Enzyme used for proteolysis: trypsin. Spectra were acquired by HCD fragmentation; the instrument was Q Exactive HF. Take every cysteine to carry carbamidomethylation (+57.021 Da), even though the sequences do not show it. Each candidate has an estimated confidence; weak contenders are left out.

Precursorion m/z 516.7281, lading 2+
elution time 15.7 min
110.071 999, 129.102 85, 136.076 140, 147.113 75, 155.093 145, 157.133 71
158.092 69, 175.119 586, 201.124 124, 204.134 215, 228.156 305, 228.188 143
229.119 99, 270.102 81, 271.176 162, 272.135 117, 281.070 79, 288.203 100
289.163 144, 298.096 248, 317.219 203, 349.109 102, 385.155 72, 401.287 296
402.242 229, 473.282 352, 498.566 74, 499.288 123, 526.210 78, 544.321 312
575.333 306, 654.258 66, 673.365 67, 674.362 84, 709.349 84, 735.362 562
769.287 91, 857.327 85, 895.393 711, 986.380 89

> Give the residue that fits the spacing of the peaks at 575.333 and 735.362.
For a gap of 160.029, the match is cysteine (C) with carbamidomethylation, with residue mass 160.031.

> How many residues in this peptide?
A total of 8 residues.

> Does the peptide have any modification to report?
No modification to report.

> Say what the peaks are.
mz,ion
110.071,Imm-H
895.393,y7
175.119,y1
735.362,y6
575.333,y5
298.096,b2
270.102,a2
158.092,y1-NH3
654.258,b5

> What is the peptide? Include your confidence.
HCCPVGFR
Confidence: 99%
Lower-ranked matches: none close

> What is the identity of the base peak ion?
At m/z 110.071 the ion is Imm-H, which denotes the immonium ion of histidine.

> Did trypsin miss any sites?
Zero.

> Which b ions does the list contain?
b2 and b5.

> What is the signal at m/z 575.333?
The annotation at m/z 575.333 is y5, which stands for the last 5 residues (PVGFR), charge 1+.